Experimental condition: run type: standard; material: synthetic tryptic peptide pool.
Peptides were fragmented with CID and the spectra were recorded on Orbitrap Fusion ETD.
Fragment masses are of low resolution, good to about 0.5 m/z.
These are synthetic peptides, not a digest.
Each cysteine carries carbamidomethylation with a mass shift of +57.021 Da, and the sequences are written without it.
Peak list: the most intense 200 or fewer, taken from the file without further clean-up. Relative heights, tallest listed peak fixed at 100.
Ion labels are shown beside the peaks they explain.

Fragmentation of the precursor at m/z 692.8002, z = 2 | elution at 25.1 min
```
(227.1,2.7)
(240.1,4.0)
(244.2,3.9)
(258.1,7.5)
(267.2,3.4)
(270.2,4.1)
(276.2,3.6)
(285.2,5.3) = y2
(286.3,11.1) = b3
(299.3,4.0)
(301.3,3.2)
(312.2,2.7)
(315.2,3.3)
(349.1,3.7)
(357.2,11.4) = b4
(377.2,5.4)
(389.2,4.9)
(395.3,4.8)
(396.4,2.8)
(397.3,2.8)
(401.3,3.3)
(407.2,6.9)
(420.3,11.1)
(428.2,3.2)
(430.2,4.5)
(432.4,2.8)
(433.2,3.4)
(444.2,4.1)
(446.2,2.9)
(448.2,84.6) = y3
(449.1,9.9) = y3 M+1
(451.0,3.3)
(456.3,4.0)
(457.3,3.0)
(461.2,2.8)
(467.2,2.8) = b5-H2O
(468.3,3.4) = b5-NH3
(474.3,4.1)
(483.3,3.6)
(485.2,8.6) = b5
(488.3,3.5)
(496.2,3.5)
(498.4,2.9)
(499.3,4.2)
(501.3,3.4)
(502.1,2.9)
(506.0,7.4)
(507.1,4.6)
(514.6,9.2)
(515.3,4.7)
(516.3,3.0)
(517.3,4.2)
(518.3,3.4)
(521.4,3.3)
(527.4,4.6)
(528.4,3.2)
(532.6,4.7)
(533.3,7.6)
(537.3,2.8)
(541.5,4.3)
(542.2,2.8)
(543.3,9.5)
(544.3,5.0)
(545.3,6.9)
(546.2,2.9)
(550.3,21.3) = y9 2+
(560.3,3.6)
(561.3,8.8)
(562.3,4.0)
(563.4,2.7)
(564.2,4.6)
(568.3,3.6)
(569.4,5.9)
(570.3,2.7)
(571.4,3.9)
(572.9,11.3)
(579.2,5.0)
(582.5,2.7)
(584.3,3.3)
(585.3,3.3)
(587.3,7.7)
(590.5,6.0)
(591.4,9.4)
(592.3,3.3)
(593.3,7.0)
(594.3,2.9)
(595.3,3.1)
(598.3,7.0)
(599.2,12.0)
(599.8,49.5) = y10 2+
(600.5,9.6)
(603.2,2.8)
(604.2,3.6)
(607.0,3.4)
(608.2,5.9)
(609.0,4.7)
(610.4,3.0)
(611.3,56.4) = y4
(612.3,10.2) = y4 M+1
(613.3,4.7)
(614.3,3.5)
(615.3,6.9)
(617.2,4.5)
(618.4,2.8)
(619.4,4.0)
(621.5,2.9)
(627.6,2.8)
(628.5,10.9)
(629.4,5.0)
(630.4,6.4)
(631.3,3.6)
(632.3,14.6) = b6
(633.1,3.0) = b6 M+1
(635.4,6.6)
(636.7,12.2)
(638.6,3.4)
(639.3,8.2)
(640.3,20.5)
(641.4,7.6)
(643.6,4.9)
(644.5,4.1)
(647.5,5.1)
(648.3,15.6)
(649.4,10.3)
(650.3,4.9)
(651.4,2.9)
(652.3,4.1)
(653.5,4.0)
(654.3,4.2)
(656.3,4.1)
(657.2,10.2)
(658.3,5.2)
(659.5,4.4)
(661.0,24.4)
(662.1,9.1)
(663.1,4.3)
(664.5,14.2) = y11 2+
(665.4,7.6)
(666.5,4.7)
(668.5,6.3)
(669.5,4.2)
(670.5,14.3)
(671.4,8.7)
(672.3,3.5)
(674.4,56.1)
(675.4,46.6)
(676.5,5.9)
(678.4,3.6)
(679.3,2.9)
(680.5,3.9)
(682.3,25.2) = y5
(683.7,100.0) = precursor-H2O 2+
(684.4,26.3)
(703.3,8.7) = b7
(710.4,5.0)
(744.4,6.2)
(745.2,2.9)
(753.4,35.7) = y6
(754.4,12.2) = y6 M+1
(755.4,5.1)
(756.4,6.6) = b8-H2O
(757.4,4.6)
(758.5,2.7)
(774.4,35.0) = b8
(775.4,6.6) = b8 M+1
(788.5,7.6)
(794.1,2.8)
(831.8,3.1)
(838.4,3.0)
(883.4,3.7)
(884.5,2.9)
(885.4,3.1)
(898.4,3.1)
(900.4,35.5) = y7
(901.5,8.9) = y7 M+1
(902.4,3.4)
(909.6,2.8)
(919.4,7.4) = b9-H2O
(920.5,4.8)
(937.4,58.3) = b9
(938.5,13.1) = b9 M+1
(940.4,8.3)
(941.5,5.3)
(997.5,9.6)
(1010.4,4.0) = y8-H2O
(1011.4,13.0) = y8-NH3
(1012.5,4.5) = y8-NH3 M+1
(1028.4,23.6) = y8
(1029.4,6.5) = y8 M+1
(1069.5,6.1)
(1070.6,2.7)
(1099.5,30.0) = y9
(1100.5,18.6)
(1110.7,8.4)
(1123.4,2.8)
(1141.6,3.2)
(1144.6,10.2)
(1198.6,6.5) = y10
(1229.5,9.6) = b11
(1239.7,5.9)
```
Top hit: GEVAQM(+15.99)AAYYEH
Certainty: 0.99
Runners-up: n/a
Mods: oxidation on M6 | Cleavages seen: 11 of 11 | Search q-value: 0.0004 | Specificity: one end was not made by the enzyme | Order not fixed by the main ion series: none